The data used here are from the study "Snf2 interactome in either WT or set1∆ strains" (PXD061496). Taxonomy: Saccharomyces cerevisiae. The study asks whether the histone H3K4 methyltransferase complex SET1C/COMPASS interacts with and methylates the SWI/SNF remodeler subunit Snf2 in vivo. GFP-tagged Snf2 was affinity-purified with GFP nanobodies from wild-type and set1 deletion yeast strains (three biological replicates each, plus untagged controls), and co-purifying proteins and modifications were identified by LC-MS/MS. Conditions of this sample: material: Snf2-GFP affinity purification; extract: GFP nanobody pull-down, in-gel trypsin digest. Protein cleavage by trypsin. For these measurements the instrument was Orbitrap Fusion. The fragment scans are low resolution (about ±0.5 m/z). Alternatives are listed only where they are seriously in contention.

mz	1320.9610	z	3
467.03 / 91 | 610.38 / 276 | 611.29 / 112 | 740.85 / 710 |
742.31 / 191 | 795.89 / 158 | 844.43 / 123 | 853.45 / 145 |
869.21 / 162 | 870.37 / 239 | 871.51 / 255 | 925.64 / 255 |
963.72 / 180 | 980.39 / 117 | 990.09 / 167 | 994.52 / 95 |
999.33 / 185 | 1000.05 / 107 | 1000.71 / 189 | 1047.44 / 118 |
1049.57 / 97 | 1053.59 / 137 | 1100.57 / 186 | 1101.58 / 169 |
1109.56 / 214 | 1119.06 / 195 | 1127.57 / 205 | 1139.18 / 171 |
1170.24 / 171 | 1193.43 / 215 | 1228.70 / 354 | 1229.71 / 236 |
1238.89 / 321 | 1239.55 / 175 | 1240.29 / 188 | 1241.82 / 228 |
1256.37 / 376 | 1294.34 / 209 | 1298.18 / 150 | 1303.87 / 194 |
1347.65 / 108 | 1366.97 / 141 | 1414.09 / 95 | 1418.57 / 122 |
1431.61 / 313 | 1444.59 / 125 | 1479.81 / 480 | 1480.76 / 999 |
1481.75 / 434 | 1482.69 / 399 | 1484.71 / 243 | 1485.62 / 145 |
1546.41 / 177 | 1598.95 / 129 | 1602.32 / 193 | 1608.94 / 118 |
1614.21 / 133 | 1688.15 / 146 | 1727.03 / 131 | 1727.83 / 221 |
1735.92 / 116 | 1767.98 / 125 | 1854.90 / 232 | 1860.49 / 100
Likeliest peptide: FQALQQQQQQQQNQQQQNQQPQQQQ[Deamidated]QQQQNPK - 50%; else FQALQQQQQQQQNQQQQNQQPQQQQQ[Deamidated]QQQNPK - 15%; else FQALQQQQQQQQNQQQQNQQPQQQ[Deamidated]QQQQQNPK - 5%; else FQALQQQQQQQQNQQQQNQQPQQQQQQQQN[Deamidated]PK - 5%; else something unlisted - 25%
Too few site-determining ions to place the modification firmly.
Marked peaks, assuming the first:
y6	742.31
y7	870.37
y9	1127.57
y12	1480.76
y12^2	740.85
y16^2	990.09
y20^2	1238.89
y23^2	1431.61
b7	844.43
b9	1100.57
b10	1228.70
b12	1484.71
b15	1854.90
b25^2	1546.41
y7-NH3	853.45
b10+i	1229.71
b12+i	1485.62